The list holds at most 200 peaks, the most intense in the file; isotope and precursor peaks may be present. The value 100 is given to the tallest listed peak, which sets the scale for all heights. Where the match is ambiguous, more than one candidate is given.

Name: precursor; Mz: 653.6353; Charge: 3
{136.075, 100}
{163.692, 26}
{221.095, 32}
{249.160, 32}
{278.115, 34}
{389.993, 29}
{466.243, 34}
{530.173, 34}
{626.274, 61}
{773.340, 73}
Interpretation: STKFSIYNNMFC(cam)AGYR
Est. probability: 60%
Close rivals: nothing close
Observed mass: 1957.884 Da
Peak identities:
136.08 → imm(Y)
278.12 → int YN
466.24 → y(4)
626.27 → y(5)
773.34 → y(6)

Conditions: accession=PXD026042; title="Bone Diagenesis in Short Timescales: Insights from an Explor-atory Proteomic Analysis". Organism of origin: Rattus rattus. Experimental condition: material: limb bone; extract: acid-insoluble guanidine hydrochloride extract. The protease here was trypsin. Instrument of acquisition: Q Exactive HF.